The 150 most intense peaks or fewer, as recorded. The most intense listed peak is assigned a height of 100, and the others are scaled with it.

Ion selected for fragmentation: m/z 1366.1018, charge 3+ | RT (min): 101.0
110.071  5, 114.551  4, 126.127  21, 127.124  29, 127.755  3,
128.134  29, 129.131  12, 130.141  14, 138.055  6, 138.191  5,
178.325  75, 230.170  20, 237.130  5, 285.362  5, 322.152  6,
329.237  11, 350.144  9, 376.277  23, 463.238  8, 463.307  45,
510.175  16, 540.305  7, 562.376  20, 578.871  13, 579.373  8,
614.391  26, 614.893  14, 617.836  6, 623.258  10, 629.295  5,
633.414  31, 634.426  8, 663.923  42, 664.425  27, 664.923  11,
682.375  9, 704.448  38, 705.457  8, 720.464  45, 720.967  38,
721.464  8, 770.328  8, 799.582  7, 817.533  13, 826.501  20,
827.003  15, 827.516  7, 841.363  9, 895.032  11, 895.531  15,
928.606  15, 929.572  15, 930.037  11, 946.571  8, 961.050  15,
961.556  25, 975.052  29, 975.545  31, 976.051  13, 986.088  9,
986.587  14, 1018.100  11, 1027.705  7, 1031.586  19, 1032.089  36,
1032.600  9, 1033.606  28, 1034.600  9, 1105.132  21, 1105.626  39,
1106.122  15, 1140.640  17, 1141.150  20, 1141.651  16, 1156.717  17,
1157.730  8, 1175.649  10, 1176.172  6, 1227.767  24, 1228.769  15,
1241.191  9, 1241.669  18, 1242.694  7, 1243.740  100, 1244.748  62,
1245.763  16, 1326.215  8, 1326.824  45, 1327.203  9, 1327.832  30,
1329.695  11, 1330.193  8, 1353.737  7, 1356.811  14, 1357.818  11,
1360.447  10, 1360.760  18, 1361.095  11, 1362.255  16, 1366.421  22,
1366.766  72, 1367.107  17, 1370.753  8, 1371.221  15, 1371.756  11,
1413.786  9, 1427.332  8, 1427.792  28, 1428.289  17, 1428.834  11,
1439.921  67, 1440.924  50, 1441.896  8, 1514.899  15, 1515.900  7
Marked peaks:
376.277: y1 +K[+229.1629]
463.307: y2 +S
562.376: y3 +V
633.414: y4 +A
704.448: y5 +A
817.533: y6 +I
946.571: y7 +E
1033.606: y8 +S
1243.740: y10 +PI
1356.811: y11 +L
1514.899: y13 +SA
329.237: b1 +[+229.1629]-V
799.582: b3 +LK[+229.1629]
928.606: b4 +E
1027.705: b5 +V
1156.717: b6 +E
578.871: b6++
1227.767: b7 +A
614.391: b7++
1326.824: b8 +V
663.923: b8++
1439.921: b9 +I
720.464: b9++
826.501: b11++ +PD
895.032: b12++ +H
975.052: b13++ +C[+57.0215]
1031.586: b14++ +I
1105.132: b15++ +F
1140.640: b16++ +A
1241.191: b18++ +SN
1370.753: b21++ +TSA
1175.649: b17-NH3++
1326.215: b20-H2O++
1360.447: precursor-NH3+++
350.144: int(PDH)
510.175: int(PDHC[+57.0215])
540.305: int(PISEI)
623.258: int(PDHC[+57.0215]I)
770.328: int(PDHC[+57.0215]IF)
110.071: imm H
230.170: intact tag
126.127: tag reporter
127.124: tag reporter
128.134: tag reporter
129.131: tag reporter
130.141: tag reporter
579.373: b6++ 13C
614.893: b7++ 13C
664.425: b8++ 13C
664.923: b8++ 13C2
705.457: y5 13C
720.967: b9++ 13C
721.464: b9++ 13C2
827.003: b11++ 13C
895.531: b12++ 13C
975.545: b13++ 13C
976.051: b13++ 13C2
1032.089: b14++ 13C
1032.600: b14++ 13C2
1105.626: b15++ 13C
1106.122: b15++ 13C2
1141.150: b16++ 13C
1141.651: b16++ 13C2
1157.730: b6 13C
1228.769: b7 13C
1244.748: y10 13C
1327.832: b8 13C
1357.818: y11 13C
1440.924: b9 13C
1515.900: y13 13C
What it could be:
* [+229.1629]-VLK[+229.1629]EVEAVIPDHC[+57.0215]IFASNTSALPISEIAAVSK[+229.1629]: 0.99
Monoisotopic mass: 4095.2898 Da
Precursor error: -1.5 ppm
Bonds covered: 26 of 31
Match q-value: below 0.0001
Protein match: Trifunctional enzyme subunit alpha, mitochondrial (HADHA, P40939)
Organism: Homo sapiens

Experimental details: Species sampled: Homo sapiens. Recorded for this sample: material: cultured cells. Digestion protease: trypsin. Fragmentation was carried out by HCD, with Orbitrap Fusion Lumos as the instrument.